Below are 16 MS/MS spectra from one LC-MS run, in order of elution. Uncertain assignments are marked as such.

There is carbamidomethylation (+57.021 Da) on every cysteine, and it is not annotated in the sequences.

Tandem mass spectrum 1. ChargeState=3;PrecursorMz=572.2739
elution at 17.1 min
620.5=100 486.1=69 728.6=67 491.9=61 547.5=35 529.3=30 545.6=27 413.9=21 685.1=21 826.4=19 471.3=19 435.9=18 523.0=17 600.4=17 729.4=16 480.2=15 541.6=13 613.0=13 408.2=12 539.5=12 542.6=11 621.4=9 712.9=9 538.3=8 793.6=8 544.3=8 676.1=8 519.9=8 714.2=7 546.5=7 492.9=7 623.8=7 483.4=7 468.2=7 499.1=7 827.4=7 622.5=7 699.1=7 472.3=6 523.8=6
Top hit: EESEKERPEEQAPR picked at isotope +1
Match probability: 0.99
Elemental formula: C69H112N22O29
Peak assignments:
471.3	y4
600.4	y5
826.4	y7
413.9	y7++
491.9	y8++
620.5	y10++
685.1	y11++
728.6	y12++
486.1	y12+++
529.3	y13+++
435.9	b7-H2O++
712.9	b12-H2O++
472.3	y4 isotope
827.4	y7 isotope

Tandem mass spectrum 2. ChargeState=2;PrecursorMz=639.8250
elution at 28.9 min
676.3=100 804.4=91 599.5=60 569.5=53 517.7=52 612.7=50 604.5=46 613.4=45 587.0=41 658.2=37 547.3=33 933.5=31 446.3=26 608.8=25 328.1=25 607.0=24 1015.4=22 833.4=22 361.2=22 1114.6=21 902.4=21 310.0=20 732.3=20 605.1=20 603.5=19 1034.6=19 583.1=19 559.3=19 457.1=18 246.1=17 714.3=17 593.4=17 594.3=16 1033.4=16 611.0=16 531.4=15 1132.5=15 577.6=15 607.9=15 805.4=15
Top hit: [+27.9949]-SETEKETSLVK
Match probability: 0.75
Close rivals: S[+27.9949]ETEKETSLVK - 0.15
Peak assignments (first sequence):
246.1	y2
446.3	y4
547.3	y5
676.3	y6
804.4	y7
933.5	y8
1034.6	y9
732.3	b6
833.4	b7
1033.4	b9
1132.5	b10
328.1	b3-H2O
457.1	b4-H2O
714.3	b6-H2O
902.4	b8-H2O
1015.4	b9-H2O
1114.6	b10-H2O
517.7	y9++ or b9++
805.4	y7 isotope

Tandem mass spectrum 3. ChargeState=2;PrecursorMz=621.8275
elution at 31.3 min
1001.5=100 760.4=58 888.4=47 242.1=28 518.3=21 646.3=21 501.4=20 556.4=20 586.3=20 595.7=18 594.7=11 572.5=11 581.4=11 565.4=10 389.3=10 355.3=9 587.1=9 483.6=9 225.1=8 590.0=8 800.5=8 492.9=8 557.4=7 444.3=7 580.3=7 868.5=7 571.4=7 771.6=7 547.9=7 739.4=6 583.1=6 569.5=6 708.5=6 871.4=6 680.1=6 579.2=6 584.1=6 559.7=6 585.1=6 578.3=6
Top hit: LQLQNQES[+27.9949]VR
Match probability: 0.85
Elemental formula: C51H87N17O19
Precursor error: +3.2 ppm
Peak assignments:
389.3	y3
518.3	y4
646.3	y5
760.4	y6
888.4	y7
1001.5	y8
565.4	y9++
242.1	b2
355.3	b3
871.4	y7-NH3
556.4	y9-H2O++
225.1	b2-NH3
580.3	b5-NH3
708.5	b6-NH3
501.4	y8++ or y4-NH3

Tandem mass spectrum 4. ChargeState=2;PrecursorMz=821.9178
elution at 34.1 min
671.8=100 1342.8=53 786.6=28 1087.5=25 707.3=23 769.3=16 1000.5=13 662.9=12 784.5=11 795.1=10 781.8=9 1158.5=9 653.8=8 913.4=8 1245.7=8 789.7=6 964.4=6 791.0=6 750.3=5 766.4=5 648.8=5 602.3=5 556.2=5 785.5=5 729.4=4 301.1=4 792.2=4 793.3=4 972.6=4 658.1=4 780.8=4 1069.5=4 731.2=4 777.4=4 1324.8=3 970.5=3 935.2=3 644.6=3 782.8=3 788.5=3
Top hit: SAAAPSASST[+27.9949]PTAIASPK
Match probability: 0.35
Peak assignments:
784.5	y8
913.4	y9
1000.5	y10
1087.5	y11
1158.5	y12
1245.7	y13
1342.8	y14
671.8	y14++
707.3	y15++
301.1	b4
556.2	b7
766.4	y8-H2O
1069.5	y11-H2O
1324.8	y14-H2O
662.9	y14-H2O++
769.3	y17-H2O++
785.5	y8 isotope

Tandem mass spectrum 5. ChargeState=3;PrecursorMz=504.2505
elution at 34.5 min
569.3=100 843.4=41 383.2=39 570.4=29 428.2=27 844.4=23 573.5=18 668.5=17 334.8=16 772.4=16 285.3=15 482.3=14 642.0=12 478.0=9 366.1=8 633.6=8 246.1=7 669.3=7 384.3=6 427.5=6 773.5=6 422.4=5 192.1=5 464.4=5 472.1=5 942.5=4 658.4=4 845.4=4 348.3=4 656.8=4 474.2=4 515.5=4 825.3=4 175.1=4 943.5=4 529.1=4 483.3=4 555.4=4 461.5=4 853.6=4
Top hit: [+27.9949]-TVHYEGGAVSVHAR
Match probability: 0.85
Close rivals: T[+27.9949]VHYEGGAVSVHAR - 0.05
Elemental formula: C65H99N21O21
Precursor error: -1.8 ppm
Peak assignments (first sequence):
175.1	y1
246.1	y2
383.2	y3
192.1	y3++
482.3	y4
569.3	y5
668.5	y6
334.8	y6++
853.6	y9
427.5	y9++
573.5	y11++
642.0	y12++
428.2	y12+++
658.4	b5
772.4	b7
843.4	b8
942.5	b9
464.4	y4-H2O
825.3	b8-H2O
285.3	y5++ or y9+++
384.3	y3 isotope
483.3	y4 isotope
570.4	y5 isotope
669.3	y6 isotope
773.5	b7 isotope
844.4	b8 isotope

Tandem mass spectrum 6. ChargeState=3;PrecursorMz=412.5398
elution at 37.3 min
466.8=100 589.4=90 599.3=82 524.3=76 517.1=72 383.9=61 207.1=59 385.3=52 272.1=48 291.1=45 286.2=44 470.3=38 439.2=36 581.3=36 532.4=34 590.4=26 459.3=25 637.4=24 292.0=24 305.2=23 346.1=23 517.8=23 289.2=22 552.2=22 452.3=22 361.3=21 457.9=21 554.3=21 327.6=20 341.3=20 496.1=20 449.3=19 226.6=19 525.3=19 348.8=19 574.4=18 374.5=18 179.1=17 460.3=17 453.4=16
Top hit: [+27.9949]-FKYGIEEHGK
Match probability: 0.85
Elemental formula: C57H82N14O17
Precursor error: -0.5 ppm
Peak assignments:
341.3	y3
470.3	y4
599.3	y5
385.3	y7++
466.8	y8++
524.3	b4
637.4	b5
383.9	b6++
517.1	b8++
452.3	y4-H2O
286.2	b2-H2O
449.3	b3-H2O
439.2	a3
525.3	b4 isotope

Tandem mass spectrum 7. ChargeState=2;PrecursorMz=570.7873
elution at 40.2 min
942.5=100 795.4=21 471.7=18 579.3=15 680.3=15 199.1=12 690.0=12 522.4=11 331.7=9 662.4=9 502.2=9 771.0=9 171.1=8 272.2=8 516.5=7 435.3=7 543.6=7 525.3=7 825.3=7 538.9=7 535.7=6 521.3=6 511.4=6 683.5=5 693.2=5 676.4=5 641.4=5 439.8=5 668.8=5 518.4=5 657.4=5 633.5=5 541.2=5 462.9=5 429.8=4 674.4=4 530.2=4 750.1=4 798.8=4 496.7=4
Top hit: VVFS[+27.9949]TGSYPR
Match probability: 0.90
Elemental formula: C52H77N13O16
Precursor error: -0.9 ppm
Peak assignments:
272.2	y2
435.3	y3
522.4	y4
579.3	y5
680.3	y6
795.4	y7
942.5	y8
471.7	y8++
521.3	y9++
199.1	b2
662.4	y6-H2O
331.7	y6-H2O++
171.1	a2

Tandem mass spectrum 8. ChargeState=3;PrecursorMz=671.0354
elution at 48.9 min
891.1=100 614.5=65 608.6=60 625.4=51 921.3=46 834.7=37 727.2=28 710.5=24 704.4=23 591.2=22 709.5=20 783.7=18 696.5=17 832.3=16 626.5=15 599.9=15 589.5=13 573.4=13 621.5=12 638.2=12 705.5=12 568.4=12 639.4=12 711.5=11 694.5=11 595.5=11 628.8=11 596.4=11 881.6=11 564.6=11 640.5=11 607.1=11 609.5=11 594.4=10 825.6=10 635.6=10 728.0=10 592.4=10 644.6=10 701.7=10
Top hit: RTLPQLPNEEKLLESSR picked at isotope +1
Match probability: 0.25
Peak assignments:
591.2	y5
704.4	y6
832.3	y7
709.5	b6
710.5	b12++
705.5	y6 isotope

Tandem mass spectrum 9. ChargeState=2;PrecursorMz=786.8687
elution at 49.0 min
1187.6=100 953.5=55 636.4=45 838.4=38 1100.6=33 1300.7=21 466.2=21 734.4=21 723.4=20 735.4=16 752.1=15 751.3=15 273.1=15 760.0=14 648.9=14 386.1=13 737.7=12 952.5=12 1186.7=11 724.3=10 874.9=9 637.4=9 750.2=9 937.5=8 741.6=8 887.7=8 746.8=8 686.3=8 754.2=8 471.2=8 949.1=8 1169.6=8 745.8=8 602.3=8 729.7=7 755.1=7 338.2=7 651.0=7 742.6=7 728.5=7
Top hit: NSAISFDN[+0.9840]SGIQYR
Match probability: 0.95
Elemental formula: C67H101N19O25
Precursor error: +0.8 ppm
Peak assignments:
338.2	y2
466.2	y3
636.4	y5
723.4	y6
838.4	y7
953.5	y8
1100.6	y9
1187.6	y10
1300.7	y11
651.0	y11++
686.3	y12++
729.7	y13++
273.1	b3
386.1	b4
735.4	b7
937.5	b9
1169.6	y10-H2O
602.3	b6-H2O
637.4	y5 isotope
724.3	y6 isotope

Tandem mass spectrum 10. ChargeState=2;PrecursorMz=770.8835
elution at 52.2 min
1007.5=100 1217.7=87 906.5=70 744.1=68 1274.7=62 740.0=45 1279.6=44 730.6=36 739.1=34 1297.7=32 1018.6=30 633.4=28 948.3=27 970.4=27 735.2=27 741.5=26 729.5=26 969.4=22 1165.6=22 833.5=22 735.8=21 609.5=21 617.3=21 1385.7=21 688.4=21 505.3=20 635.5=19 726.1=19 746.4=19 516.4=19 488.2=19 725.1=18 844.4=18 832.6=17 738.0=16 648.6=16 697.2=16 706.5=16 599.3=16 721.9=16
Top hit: [+27.9949]-HTGPITCLQFNPK
Match probability: 0.75
Close rivals: HT[+27.9949]GPITCLQFNPK - 0.10
Peak assignments (first sequence):
505.3	y4
633.4	y5
746.4	y6
906.5	y7
1007.5	y8
1217.7	y10
609.5	y10++
1274.7	y11
688.4	y12++
635.5	b6
1297.7	b11
488.2	y4-NH3
729.5	y6-NH3
516.4	b5-H2O
617.3	b6-H2O
1018.6	b9-H2O
1165.6	b10-H2O
1279.6	b11-H2O

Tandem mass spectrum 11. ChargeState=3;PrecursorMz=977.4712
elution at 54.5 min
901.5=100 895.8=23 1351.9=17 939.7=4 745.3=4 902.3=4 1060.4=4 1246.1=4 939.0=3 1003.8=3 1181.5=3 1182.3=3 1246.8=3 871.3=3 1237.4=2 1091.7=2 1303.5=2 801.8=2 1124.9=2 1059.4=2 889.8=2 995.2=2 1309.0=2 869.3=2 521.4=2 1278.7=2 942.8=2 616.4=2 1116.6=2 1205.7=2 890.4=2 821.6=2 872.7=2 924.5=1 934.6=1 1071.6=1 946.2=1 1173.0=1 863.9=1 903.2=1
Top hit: DIPNEN[+0.9840]ELQFQIKECHLNADTVSSK
Match probability: 0.25
Close rivals: DIPNENELQFQ[+0.9840]IKECHLNADTVSSK - 0.20; DIPNENELQ[+0.9840]FQIKECHLNADTVSSK - 0.15; DIPNENELQFQIKECHLNADTVSSK picked at isotope +1 - 0.15
Peak assignments (first sequence):
745.3	y13++
801.8	y14++
939.0	y16++
1059.4	y18++
1181.5	y20++
1246.1	y21++
1303.5	y22++
1351.9	y23++
901.5	y23+++
895.8	y23-H2O+++ or y23-NH3+++

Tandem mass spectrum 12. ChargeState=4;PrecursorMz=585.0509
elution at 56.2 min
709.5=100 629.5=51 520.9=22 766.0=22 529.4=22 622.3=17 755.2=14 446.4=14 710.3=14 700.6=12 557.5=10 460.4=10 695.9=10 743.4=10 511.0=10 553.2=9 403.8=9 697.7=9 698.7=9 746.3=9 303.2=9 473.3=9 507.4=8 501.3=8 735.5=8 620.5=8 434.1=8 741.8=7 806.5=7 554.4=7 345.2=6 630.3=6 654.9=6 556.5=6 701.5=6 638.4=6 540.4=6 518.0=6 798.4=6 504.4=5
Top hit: NHKVLDVLCSLCVCHGVAVR picked at isotope +1
Match probability: 0.99
Elemental formula: C98H166N32O28S3
Peak assignments:
345.2	y3
501.3	y5
638.4	y6
798.4	y7
529.4	y9++
629.5	y11++
709.5	y12++
766.0	y13++
695.9	y18+++
806.5	b7
403.8	b7++
460.4	b8++
540.4	b9++

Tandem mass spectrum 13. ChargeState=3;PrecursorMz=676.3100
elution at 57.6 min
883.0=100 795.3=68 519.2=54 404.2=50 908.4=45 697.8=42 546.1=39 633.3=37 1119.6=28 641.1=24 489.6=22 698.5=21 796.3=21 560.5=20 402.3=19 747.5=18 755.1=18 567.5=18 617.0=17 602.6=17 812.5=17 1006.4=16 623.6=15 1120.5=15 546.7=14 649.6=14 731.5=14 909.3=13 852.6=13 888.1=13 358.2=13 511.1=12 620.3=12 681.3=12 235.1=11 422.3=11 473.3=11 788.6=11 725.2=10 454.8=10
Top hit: YVDEAHQYILEFDGGS[+27.9949]R
Match probability: 0.85
Elemental formula: C90H127N23O31
Precursor error: +0.7 ppm
Peak assignments:
404.2	y4
519.2	y5
795.3	y7
908.4	y8
454.8	y8++
511.1	y9++
725.2	y12++
883.0	y15++
358.2	b6++
422.3	b7++
1006.4	b8
1119.6	b9
560.5	b9++
617.0	b10++
681.3	b11++
755.1	b12++
812.5	b13++
235.1	a2
796.3	y7 isotope
909.3	y8 isotope
1120.5	b9 isotope

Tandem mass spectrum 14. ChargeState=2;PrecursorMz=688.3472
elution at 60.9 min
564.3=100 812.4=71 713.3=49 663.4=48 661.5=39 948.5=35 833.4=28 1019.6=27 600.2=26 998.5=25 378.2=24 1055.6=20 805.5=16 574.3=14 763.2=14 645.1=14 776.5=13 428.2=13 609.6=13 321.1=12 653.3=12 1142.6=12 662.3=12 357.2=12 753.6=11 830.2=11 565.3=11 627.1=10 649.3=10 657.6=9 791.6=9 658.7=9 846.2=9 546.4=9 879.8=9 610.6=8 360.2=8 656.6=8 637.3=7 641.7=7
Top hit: [+27.9949]-SIQADGLVWGSSK
Match probability: 0.90
Elemental formula: C60H94N16O21
Precursor error: +1.4 ppm
Peak assignments:
321.1	y3
378.2	y4
564.3	y5
663.4	y6
776.5	y7
833.4	y8
948.5	y9
1019.6	y10
574.3	y11++
357.2	b3
428.2	b4
600.2	b6
713.3	b7
812.4	b8
998.5	b9
1055.6	b10
1142.6	b11
360.2	y4-H2O
565.3	y5 isotope

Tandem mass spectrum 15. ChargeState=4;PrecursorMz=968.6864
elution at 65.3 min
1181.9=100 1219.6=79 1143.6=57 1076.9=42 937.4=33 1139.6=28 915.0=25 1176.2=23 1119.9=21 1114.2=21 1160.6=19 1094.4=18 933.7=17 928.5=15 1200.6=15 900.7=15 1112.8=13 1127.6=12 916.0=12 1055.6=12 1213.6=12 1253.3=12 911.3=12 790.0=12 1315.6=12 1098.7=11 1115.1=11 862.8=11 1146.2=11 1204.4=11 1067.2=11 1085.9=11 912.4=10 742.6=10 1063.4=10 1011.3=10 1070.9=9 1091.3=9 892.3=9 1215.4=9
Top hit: LTIDAECQLQLHNFPM[+15.9949]DEHSCPLEFSSYGYPR picked at isotope +1
Match probability: 0.85
Elemental formula: C169H248N44O55S3
Peak assignments:
1315.6	y11
915.0	y15++
1094.4	y18++
1076.9	y26+++
1143.6	y28+++
1181.9	y29+++
1219.6	y30+++
1146.2	b19-H2O++ or b29+++
1200.6	y10-H2O or b30+++

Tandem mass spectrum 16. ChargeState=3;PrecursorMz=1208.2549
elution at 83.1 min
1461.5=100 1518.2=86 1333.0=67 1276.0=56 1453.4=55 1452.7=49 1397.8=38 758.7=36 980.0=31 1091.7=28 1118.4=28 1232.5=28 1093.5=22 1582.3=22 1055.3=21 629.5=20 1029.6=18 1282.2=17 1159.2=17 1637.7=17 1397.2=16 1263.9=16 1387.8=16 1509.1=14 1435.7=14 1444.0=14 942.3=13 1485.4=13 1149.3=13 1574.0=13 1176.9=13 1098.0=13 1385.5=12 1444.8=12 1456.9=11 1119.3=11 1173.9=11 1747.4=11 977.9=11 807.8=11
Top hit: TMVQQIQENSVEFEACLVAQCDALIDALNRR picked at isotope +1
Match probability: 0.40
Close rivals: TMVQQIQEN[+0.9840]SVEFEACLVAQCDALIDALNRR - 0.30; TMVQQIQENSVEFEACLVAQCDALIDALN[+0.9840]RR - 0.10
Peak assignments (first sequence):
629.5	y5
758.7	y13++
980.0	y17++
1118.4	y19++
1232.5	y21++
1276.0	y22++
1333.0	y23++
1397.2	y24++
1461.5	y25++
1518.2	y26++
1582.3	y27++
1055.3	y27+++
1098.0	y28+++
1387.8	b12
1282.2	b22-H2O++

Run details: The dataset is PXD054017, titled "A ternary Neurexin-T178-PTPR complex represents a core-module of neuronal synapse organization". The study covers Mus musculus and Rattus norvegicus. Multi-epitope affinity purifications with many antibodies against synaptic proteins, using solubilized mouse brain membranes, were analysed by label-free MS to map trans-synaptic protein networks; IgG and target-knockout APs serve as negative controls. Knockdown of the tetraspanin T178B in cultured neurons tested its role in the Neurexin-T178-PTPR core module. Experimental condition: material: brain membrane fraction; treatment: affinity purification with anti-GBRG2; method: Orbitrap Elite, CID top10. Digestion enzyme: trypsin. The fragment scans are low resolution (about ±0.5 m/z).